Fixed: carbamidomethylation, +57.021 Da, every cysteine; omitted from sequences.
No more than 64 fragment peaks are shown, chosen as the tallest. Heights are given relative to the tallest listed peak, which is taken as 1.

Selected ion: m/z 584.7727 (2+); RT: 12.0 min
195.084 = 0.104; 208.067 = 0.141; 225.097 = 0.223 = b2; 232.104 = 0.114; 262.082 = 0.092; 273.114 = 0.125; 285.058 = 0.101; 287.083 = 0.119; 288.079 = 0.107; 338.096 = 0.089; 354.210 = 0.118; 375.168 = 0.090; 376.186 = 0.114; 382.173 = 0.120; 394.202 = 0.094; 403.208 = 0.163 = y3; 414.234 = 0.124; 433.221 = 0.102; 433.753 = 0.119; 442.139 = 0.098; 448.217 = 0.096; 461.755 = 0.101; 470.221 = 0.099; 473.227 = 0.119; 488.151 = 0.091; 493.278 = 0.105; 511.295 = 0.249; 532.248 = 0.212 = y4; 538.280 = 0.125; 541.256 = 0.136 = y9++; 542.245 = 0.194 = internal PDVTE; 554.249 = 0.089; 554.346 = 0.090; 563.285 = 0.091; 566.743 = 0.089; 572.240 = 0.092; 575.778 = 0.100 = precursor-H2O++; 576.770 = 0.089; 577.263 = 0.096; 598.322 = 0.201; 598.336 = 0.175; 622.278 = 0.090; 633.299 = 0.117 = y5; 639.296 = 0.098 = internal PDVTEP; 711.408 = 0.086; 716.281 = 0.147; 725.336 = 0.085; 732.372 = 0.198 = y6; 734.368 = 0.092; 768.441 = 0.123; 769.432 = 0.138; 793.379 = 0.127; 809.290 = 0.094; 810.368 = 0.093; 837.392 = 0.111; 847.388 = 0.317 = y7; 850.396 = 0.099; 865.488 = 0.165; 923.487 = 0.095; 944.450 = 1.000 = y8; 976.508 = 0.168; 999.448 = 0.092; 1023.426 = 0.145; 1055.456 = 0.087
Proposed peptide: SHPDVTEPMR, confident, 99%
PTMs: none
Calculated monoisotopic mass: 1167.5343 Da
Error: -2.9 ppm
Cleavages seen: 7 of 9
Source protein: Ral GTPase-activating protein subunit alpha-2 (RALGAPA2, Q2PPJ7)
Protein's organism: Homo sapiens
Residues the ladder does not order: P8-R10

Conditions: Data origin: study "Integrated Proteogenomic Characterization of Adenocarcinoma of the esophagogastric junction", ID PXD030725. Sample organism: Homo sapiens. Proteomic and phosphoproteomic profiling of esophagogastric junction adenocarcinoma tumors and paired normal adjacent tissues from patients. The design supports tumor versus normal adjacent tissue comparisons and comparison of proteomic subtypes among tumors. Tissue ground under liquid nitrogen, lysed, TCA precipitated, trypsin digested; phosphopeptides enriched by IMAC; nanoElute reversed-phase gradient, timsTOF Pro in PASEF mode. Sample conditions: material: esophagogastric junction tissue. Digestion protease: trypsin.